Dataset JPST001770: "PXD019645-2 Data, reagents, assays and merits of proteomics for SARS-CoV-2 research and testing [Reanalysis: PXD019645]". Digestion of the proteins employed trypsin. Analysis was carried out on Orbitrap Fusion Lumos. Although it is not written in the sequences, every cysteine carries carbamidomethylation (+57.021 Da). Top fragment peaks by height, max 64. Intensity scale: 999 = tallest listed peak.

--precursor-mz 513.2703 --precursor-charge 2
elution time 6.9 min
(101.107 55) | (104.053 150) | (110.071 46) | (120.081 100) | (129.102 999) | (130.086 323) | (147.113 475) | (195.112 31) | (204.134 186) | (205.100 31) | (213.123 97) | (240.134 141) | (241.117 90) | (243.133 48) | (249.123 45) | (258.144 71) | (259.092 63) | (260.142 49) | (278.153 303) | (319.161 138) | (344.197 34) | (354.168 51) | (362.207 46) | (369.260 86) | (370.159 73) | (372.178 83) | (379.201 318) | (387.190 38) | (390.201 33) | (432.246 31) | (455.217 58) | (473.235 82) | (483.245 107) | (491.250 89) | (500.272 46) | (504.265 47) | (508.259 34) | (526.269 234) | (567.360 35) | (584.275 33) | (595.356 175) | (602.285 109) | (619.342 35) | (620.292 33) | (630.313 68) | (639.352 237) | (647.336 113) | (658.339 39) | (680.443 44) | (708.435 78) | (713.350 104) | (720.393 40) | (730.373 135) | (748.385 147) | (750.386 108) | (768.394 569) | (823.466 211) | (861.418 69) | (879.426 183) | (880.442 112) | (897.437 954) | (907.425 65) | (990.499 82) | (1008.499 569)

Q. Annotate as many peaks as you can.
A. 147.113 is y1+, 278.153 is y2+, 379.201 is y3+, 526.269 is y4+, 639.352 is y5+, 768.394 is y6+, 897.437 is y7+, 258.144 is b2+, 387.190 is b3+, 500.272 is b4+, 647.336 is b5+, 748.385 is b6+, 879.426 is b7+, 129.102 is y1-H2O+, 130.086 is y1-NH3+, 260.142 is y2-H2O+, 508.259 is y4-H2O+, 750.386 is y6-H2O+, 240.134 is b2-H2O+, 241.117 is b2-NH3+, 370.159 is b3-NH3+, 483.245 is b4-NH3+, 630.313 is b5-NH3+, 730.373 is b6-H2O+, 861.418 is b7-H2O+, 101.107 is a1+, 619.342 is a5+, 720.393 is a6+, 504.265 is p-H2O++, 243.133 is int EL, 249.123 is int FT, 259.092 is int EE, 344.197 is int LFT-H2O, 354.168 is int EEL-H2O, 362.207 is int LFT, 372.178 is int EEL, 390.201 is int ELF, 491.250 is int ELFT, 104.053 is imm(M), 120.081 is imm(F)

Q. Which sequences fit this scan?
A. {"KEELFTMK": "99%"}

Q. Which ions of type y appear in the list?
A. y1, y2, y3, y4, y5, y6 and y7.

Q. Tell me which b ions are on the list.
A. b2, b3, b4, b5, b6 and b7.

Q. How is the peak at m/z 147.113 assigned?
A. At m/z 147.113: y1+, corresponding to the last residue (K), charge 1+.

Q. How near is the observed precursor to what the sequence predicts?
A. Referenced to the computed m/z of 513.2704, the error is -0.3 ppm.